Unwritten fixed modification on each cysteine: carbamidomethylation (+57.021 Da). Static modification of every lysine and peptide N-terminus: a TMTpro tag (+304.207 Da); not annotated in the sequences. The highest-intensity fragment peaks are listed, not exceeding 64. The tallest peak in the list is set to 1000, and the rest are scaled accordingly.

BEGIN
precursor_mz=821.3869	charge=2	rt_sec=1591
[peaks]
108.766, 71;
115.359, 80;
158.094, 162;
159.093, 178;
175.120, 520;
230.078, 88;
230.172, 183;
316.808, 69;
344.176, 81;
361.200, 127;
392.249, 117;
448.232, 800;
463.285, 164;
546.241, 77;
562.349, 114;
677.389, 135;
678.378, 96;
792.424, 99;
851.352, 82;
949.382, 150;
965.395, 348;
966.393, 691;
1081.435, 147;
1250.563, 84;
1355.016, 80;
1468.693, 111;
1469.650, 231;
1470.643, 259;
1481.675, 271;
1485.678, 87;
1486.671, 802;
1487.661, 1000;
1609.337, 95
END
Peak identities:
  175.120 y1
  361.200 y2
  448.232 y3
  851.352 y6
  965.395 y7
  392.249 b1
  463.285 b2
  562.349 b3
  677.389 b4
  158.094 y1-NH3
  344.176 y2-NH3
  159.093 imm(W)
Top candidate: SAVDNCQDSWR
Confidence: secure
Close rivals: none
Monoisotopic mass: 1640.7538 Da
Error: +3.3 ppm
Intensity explained: 37%
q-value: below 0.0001
Source protein: 6-phosphogluconate dehydrogenase, decarboxylating (Pgd, Q9DCD0)
Precursor neutral mass: 1640.759 Da
Order not shown by the fragments: C6-D8

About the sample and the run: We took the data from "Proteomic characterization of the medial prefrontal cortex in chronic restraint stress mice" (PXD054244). Source organism: Mus musculus. Sample details: material: medial prefrontal cortex. Digestion protease: trypsin. Instrument used: Orbitrap Fusion Lumos.